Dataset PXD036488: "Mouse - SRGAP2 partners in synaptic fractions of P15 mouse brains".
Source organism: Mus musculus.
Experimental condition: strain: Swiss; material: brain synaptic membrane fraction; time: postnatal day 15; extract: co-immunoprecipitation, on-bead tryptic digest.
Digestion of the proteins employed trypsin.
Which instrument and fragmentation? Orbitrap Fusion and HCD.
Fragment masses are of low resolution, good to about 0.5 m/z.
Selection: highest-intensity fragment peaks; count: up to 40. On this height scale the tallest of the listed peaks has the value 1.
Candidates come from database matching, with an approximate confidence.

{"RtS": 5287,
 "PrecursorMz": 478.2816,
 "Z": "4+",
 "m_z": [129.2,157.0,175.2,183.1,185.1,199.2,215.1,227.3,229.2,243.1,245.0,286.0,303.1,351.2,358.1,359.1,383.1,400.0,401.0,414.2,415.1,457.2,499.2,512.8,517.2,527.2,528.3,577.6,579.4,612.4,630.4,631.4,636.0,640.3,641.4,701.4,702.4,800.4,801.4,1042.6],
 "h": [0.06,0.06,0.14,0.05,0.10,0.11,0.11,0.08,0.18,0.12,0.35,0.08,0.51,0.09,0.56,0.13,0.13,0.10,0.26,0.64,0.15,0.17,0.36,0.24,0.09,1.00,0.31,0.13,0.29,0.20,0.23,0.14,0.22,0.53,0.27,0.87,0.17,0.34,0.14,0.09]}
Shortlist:
1. REQLLLDELVALVDKR (confidence 99%)
Modified residues: none; Monoisotopic mass: 1909.0997 Da; Precursor mass error: -1.2 ppm; Share of listed intensity explained: 71%; Bond coverage: 12 of 15; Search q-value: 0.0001; Protein match: EH domain-binding protein 1 (Ehbp1, Q69ZW3); Protein positions: 1174-1189; Organism: Mus musculus; Order not fixed by the main ion series: R1-E2, L6-D7, V13-D14
Fragment assignments: y1 = 175.2; y2 = 303.1; y4 = 517.2; y5 = 630.4; y6 = 701.4; y6(2+) = 351.2; y7 = 800.4; y8(2+) = 457.2; y9 = 1042.6; y11(2+) = 636.0; b2 = 286.0; b3 = 414.2; b4 = 527.2; b5 = 640.3; b8(2+) = 499.2; y1-18 = 157.0; y9-18(2+) = 512.8; a1 = 129.2; y5-18 or a5 = 612.4; b3 isotope = 415.1; b4 isotope = 528.3; b5 isotope = 641.4; y6 isotope = 702.4; y7 isotope = 801.4